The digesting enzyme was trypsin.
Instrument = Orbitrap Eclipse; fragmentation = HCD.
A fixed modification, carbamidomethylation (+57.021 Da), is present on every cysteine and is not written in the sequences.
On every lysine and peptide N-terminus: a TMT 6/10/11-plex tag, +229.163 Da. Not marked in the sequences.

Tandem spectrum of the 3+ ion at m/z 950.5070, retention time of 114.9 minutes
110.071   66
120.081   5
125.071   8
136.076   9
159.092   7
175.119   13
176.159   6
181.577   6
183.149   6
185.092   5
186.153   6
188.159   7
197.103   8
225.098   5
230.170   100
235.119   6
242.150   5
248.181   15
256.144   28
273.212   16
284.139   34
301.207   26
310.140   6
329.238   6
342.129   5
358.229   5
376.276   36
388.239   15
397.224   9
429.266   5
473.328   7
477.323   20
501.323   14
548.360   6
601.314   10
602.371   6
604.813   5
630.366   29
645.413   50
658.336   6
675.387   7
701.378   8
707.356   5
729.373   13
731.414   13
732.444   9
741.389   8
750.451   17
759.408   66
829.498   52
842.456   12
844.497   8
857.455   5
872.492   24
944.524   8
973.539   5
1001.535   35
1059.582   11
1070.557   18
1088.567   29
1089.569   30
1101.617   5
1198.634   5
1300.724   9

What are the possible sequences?
#1 ASLEEIESHPWLQGVDPSPATK - 0.99

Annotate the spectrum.
imm(H) 110.071
imm(W) 159.092
int. PS 185.092
int. SH-CO 197.103
int. SH 225.098
cleaved tag 230.170
int. HP 235.119
int. LQ 242.150
int. PW-CO 256.144
a1 273.212
int. PW 284.139
b1 301.207
y1 376.276
b2 388.239
int. PWL 397.224
a3 473.328
y2 477.323
b3 501.323
y3 548.360
a4 602.371
b4 630.366
y4 645.413
a5 731.414
y5 732.444
b5 759.408
y6 829.498
a6 844.497
b6 872.492
y7 944.524
a7 973.539
b7 1001.535
b8-H2O 1070.557
b8 1088.567
b8 13C 1089.569

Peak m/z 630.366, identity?
Ion b4 is the peak at m/z 630.366: the first 4 residues (ASLE), charge 1+.

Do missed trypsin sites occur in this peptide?
Zero missed sites.

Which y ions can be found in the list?
y1, y2, y3, y4, y5, y6 and y7.